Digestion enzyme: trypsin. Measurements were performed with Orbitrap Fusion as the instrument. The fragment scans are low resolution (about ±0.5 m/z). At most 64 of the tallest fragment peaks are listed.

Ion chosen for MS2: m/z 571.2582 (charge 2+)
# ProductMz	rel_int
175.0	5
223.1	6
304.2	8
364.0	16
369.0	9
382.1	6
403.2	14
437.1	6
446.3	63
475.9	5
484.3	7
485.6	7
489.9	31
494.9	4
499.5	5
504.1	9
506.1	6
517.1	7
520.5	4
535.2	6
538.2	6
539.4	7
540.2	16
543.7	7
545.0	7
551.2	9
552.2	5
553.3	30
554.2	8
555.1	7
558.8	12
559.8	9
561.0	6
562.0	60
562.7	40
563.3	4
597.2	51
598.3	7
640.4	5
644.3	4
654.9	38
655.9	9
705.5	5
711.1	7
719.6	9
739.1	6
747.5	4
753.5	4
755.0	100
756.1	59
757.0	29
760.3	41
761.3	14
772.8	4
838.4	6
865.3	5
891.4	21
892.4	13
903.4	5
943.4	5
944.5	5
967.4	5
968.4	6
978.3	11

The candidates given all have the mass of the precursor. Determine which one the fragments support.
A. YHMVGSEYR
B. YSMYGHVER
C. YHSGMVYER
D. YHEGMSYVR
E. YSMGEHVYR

Which one? B, YSMYGHVER.

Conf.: very high, 99%
Marked peaks:
175.0  y1
223.1  a2
304.2  y2
364.0  b3-18
382.1  b3
403.2  y3
446.3  y7^2+
489.9  y8^2+
517.1  a4
540.2  y4
562.0  precursor-18^2+
597.2  y5
598.3  y5 13C
760.3  y6
761.3  y6 13C
838.4  b7
891.4  y7
892.4  y7 13C
967.4  b8
978.3  y8